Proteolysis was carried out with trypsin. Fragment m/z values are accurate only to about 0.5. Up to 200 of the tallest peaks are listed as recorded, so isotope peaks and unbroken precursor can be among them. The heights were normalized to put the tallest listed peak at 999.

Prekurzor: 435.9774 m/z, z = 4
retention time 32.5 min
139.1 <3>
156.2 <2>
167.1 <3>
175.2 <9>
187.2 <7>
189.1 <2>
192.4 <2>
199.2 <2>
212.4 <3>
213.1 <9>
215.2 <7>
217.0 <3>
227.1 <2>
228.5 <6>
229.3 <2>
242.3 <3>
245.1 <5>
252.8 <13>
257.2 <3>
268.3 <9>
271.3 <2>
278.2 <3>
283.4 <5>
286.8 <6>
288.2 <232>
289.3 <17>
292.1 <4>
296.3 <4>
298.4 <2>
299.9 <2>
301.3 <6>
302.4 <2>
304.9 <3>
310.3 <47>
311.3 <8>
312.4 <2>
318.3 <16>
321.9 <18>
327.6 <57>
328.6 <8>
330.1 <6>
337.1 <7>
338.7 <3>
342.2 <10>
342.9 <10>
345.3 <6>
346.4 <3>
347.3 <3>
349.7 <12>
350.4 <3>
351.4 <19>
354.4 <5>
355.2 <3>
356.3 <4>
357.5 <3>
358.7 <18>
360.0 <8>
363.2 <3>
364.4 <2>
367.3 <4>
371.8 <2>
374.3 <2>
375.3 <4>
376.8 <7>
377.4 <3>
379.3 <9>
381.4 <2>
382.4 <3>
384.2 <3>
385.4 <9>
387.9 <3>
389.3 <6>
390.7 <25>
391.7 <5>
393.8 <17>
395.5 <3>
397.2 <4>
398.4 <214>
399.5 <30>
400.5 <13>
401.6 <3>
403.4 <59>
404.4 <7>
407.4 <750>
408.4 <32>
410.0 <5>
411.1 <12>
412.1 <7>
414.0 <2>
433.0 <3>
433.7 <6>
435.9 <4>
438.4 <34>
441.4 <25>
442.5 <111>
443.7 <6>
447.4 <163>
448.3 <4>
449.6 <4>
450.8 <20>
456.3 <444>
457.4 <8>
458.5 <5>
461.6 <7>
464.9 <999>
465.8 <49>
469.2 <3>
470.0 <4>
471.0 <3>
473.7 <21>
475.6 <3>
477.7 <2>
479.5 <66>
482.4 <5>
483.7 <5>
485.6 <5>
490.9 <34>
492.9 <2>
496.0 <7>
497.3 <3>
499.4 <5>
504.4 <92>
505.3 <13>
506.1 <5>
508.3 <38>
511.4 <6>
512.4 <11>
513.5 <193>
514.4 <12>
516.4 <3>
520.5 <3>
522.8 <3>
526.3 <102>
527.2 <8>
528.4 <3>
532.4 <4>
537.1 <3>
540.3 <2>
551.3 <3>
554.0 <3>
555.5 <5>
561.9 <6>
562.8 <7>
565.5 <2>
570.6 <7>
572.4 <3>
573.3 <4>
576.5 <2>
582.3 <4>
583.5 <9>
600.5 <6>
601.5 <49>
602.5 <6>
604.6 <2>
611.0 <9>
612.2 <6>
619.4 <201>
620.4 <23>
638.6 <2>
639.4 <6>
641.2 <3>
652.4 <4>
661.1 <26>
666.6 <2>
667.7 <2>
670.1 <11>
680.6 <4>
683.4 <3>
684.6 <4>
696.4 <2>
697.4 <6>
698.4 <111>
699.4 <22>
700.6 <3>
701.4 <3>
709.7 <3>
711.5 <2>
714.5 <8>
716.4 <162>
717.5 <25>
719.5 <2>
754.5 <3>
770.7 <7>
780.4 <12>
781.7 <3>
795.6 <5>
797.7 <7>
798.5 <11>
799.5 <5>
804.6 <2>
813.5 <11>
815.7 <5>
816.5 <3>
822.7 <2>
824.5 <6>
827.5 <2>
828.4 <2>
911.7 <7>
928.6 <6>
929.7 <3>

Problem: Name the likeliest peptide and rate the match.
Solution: KRDEATLNPPDTDIR
Est. probability: 99%

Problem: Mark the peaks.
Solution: [(288.2, "y2"), (403.4, "y3"), (504.4, "y4"), (619.4, "y5"), (716.4, "y6"), (407.4, "y7²⁺"), (513.5, "b9²⁺"), (447.4, "b12³⁺"), (601.5, "y5-H2O"), (698.4, "y6-H2O"), (398.4, "y7-H2O²⁺"), (661.1, "b12-H2O²⁺"), (404.4, "y3 13C"), (505.3, "y4 13C"), (602.5, "y5-H2O 13C"), (620.4, "y5 13C"), (717.5, "y6 13C")]

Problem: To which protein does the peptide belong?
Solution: Neuroligin-2 (Nlgn2, Q69ZK9, Mus musculus), residues 158 to 172 (not unique: other genes encoding it, 1).